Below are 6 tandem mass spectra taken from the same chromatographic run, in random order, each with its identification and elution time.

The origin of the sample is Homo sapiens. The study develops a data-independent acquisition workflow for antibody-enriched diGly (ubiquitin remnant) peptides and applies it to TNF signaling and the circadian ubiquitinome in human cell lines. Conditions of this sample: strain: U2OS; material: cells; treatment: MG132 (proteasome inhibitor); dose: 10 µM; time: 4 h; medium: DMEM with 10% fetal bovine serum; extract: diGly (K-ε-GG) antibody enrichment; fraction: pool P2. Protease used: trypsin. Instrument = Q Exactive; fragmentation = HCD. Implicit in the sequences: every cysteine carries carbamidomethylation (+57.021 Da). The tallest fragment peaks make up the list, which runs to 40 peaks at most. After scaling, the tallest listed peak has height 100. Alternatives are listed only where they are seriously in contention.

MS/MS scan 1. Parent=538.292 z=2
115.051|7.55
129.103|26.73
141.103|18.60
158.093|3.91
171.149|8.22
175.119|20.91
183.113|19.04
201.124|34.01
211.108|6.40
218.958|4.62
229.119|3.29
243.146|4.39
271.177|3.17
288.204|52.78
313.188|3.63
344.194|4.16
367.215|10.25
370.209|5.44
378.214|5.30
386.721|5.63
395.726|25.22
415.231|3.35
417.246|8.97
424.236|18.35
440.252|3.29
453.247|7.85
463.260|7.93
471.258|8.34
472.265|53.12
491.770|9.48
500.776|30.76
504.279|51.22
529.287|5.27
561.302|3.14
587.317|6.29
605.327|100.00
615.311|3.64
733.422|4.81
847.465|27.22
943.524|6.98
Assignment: EVK[GG]TSELR
Conf.: 0.99
Peak annotations:
175.12  y1
288.20  y2
417.25  y3
504.28  y4
605.33  y5
847.47  y6
424.24  y6²⁺
229.12  b2
471.26  b3
158.09  y1-NH3
271.18  y2-NH3
587.32  y5-H2O
415.23  y6-H2O²⁺
211.11  b2-H2O
453.25  b3-H2O
201.12  a2
529.29  precursor-H2O²⁺
344.19  int(K[GG]T)
RT: 16.3 min

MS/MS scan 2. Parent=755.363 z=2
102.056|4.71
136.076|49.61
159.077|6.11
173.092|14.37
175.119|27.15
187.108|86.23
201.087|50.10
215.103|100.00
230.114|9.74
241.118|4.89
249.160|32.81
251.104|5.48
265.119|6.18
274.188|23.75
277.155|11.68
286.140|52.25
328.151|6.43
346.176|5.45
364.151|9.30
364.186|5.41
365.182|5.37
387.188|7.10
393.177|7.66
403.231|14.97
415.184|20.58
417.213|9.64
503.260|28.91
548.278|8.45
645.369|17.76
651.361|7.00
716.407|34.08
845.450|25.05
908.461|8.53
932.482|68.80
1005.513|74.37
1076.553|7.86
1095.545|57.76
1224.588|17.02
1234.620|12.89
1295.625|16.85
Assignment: DVAEYSEAK[GG]EVR
Conf.: 0.99
Peak annotations:
175.12  y1
274.19  y2
403.23  y3
645.37  y4
716.41  y5
845.45  y6
932.48  y7
1095.55  y8
548.28  y8²⁺
1224.59  y9
1295.63  y10
215.10  b2
286.14  b3
415.18  b4
187.11  a2
387.19  a4
173.09  int(AE-CO)
201.09  int(AE)
251.10  int(YS)
364.15  int(AEY)
102.06  immonium E
136.08  immonium Y
RT: 33.1 min

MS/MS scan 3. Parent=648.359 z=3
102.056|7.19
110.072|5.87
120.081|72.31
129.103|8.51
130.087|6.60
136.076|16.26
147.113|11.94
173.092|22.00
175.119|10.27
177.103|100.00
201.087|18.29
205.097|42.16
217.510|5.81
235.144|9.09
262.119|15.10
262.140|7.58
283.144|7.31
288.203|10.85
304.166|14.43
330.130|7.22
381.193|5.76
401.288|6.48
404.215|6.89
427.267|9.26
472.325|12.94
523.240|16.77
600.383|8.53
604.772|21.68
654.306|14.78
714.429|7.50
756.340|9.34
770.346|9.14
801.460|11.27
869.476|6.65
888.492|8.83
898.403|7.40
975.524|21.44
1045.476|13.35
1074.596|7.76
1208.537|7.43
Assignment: AEELK[GG]AIVSSSNQALLR
Conf.: 0.99
Peak annotations:
175.12  y1
288.20  y2
401.29  y3
472.33  y4
600.38  y5
714.43  y6
801.46  y7
888.49  y8
975.52  y9
1074.60  y10
201.09  b2
330.13  b3
869.48  b7
173.09  a2
427.27  int(LK[GG]A)
102.06  immonium E
RT: 71.6 min

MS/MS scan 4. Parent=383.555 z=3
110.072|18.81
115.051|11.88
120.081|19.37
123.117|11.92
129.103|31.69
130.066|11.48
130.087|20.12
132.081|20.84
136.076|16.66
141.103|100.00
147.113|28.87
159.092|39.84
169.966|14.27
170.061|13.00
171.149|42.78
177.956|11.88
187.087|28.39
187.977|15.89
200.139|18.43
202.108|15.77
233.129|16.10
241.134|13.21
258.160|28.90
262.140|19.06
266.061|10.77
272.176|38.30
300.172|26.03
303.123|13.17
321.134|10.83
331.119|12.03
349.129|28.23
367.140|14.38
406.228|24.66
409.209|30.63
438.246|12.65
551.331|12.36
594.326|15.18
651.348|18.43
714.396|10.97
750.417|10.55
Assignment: LWVVK[GG]FDK
Conf.: 0.99
Peak annotations:
147.11  y1
262.14  y2
409.21  y3
651.35  y4
750.42  y5
300.17  b2
129.10  y1-H2O
130.09  y1-NH3
272.18  a2
120.08  immonium F
159.09  immonium W
RT: 66.1 min

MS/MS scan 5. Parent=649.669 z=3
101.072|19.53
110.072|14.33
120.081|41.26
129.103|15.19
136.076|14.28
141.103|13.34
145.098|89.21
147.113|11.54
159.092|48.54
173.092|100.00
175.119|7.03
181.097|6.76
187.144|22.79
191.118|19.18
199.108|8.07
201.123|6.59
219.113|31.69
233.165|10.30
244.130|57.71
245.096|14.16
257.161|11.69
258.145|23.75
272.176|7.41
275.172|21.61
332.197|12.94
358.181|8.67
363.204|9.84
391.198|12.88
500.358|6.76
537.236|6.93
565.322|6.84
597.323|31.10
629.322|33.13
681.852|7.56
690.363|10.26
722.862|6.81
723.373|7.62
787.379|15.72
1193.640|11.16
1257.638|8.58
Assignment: TAAFIWPM[Oxidation]LIHIM[Oxidation]DQK
Conf.: 0.99
Peak annotations:
147.11  y1
275.17  y2
537.24  y4
787.38  y6
1257.64  y10
629.32  y10²⁺
173.09  b2
244.13  b3
391.20  b4
690.36  b6
129.10  y1-H2O
257.16  y2-H2O
258.15  y2-NH3
1193.64  y10-CH4SO
597.32  y10-CH4SO²⁺
145.10  a2
363.20  a4
191.12  int(AF-CO)
219.11  int(AF)
245.10  int(PM[Oxidation])
332.20  int(AFI)
358.18  int(PM[Oxidation]L)
101.07  immonium Q
110.07  immonium H
120.08  immonium F
159.09  immonium W
RT: 89.1 min

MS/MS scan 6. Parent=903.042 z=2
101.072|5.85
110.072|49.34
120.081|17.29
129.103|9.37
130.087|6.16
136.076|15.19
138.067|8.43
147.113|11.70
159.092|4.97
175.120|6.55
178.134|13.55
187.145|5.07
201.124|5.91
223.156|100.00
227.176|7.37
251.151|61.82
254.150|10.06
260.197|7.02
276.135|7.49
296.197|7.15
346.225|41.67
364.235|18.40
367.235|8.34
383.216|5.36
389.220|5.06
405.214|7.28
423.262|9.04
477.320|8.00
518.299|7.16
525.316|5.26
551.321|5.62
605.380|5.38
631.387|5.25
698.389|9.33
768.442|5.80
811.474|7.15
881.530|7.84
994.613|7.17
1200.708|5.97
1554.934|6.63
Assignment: HILLQYLILFQYLK
Conf.: 0.99
Peak annotations:
147.11  y1
260.20  y2
423.26  y3
551.32  y4
698.39  y5
811.47  y6
1200.71  y9
1554.93  y12
251.15  b2
364.24  b3
477.32  b4
605.38  b5
768.44  b6
881.53  b7
994.61  b8
129.10  y1-H2O
130.09  y1-NH3
346.23  b3-H2O
223.16  a2
227.18  int(IL)
276.14  int(FQ)
389.22  int(LFQ)
405.21  int(LQY)
518.30  int(LLQY)
101.07  immonium Q
110.07  immonium H
120.08  immonium F
136.08  immonium Y
RT: 108.2 min